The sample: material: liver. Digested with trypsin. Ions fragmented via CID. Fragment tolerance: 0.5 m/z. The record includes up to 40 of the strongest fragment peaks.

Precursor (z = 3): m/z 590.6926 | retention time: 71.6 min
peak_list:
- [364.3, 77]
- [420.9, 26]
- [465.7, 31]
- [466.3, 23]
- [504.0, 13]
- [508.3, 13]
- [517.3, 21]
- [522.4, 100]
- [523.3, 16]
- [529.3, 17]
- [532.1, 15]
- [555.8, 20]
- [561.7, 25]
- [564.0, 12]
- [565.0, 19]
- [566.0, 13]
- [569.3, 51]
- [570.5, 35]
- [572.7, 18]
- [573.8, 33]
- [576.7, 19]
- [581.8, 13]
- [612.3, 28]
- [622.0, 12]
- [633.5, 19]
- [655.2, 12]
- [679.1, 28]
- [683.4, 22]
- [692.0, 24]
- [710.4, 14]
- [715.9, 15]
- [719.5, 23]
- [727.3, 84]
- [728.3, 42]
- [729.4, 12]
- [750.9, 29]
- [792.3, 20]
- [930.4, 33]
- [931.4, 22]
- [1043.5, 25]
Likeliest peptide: [+57.0215]-LLHPLGIELPLQTLR
Certainty: 25%
Other contenders: LLH[+57.0215]PLGIELPLQTLR (confidence 5%)
Labelled peaks for the leading candidate: 364.3 = y6++ | 420.9 = y7++ | 465.7 = b8++ | 522.4 = b9++ | 727.3 = y6 | 728.3 = y6 13C | 930.4 = b8 | 931.4 = b8 13C | 1043.5 = b9